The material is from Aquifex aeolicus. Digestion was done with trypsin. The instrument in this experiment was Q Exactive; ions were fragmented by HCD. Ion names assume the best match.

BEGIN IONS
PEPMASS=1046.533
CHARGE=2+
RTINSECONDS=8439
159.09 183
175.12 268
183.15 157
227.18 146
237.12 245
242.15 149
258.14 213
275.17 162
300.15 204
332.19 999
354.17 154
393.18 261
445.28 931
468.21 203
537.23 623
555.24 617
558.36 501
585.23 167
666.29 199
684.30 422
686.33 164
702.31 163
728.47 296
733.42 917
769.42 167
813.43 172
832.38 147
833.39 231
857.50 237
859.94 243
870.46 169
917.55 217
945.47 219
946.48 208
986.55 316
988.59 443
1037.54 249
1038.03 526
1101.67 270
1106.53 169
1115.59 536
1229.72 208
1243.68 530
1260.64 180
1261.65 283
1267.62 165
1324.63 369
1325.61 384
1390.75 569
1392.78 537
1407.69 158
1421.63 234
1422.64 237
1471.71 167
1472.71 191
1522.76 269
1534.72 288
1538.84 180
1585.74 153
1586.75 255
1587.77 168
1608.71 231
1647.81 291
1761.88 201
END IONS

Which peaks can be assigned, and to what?
y2: 275.17
y3: 332.19
y4: 445.28
y5: 558.36
y7: 728.47
y8: 857.50
y9: 986.55
y10: 1115.59
y11: 1243.68
y12: 1390.75
y13 2+: 769.42
b3: 354.17
b4: 468.21
b5: 555.24
b6: 702.31
b9: 1106.53
b12: 1421.63
b13: 1534.72
b14: 1647.81
y2-NH3: 258.14
b5-H2O: 537.23
b6-H2O: 684.30
precursor-H2O 2+: 1037.54
precursor-NH3 2+: 1038.03
int. II: 227.18
int. EGI: 300.15
b12 isotope: 1422.64

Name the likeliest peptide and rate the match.
- [-17.0265]-QLENSFFKEEEGIILGQK	99%

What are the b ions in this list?
b3, b4, b5, b6, b9, b12, b13 and b14.

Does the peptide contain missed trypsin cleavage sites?
1, after K8.

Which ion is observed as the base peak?
What appears at m/z 332.19 is y3, namely the last 3 residues (GQK), charge 1+.

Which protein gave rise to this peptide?
Histidinol dehydrogenase (hisD, O66976), residues 103 to 120.